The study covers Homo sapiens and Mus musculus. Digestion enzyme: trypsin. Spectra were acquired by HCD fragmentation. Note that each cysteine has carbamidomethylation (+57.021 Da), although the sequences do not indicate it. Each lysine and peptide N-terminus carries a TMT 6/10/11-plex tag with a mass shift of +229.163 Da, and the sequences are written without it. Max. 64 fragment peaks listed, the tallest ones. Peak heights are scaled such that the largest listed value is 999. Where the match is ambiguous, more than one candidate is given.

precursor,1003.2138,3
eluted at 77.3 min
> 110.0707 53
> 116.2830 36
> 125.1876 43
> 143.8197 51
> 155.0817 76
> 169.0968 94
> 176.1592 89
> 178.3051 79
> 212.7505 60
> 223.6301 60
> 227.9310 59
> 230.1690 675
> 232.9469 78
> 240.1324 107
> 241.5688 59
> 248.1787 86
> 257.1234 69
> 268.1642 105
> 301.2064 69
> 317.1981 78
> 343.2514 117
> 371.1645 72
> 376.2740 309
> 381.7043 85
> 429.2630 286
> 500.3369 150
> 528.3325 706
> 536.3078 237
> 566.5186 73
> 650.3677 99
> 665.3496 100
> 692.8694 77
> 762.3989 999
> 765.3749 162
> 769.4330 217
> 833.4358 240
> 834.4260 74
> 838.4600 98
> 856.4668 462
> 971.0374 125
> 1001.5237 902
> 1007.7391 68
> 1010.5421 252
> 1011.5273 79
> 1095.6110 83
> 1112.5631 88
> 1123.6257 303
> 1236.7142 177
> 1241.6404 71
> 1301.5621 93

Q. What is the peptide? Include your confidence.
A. AQVPGSSPGLLSLSLNQQPAAPECK
ID confidence: 99%

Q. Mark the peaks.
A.
- 762.3989: y4
- 1001.5237: y7
- 528.3325: b3
- 230.1690: whole tag
- 856.4668: b7
- 376.2740: y1
- 1123.6257: b10
- 429.2630: b2
- 1010.5421: b9
- 833.4358: y5
- 536.3078: y2
- 769.4330: b6
- 1236.7142: b11
- 500.3369: a3
- 240.1324: internal PAA
- 268.1642: internal PGL
- 665.3496: y3
- 838.4600: b7-H2O
- 169.0968: internal PA
- 1112.5631: y8-NH3
- 381.7043: y4++
- 155.0817: internal PG
- 834.4260: y13-NH3++
- 371.1645: internal NQQ
- 257.1234: internal QQ
- 301.2064: b1

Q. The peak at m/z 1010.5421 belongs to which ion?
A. That peak, m/z 1010.5421, is b9: the first 9 residues (AQVPGSSPG), charge 1+.

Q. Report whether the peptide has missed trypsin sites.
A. No missed sites.

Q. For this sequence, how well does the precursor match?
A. Since the calculated m/z is 1003.2144, the error works out to -0.6 ppm.

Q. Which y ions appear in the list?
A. y1, y2, y3, y4, y5 and y7.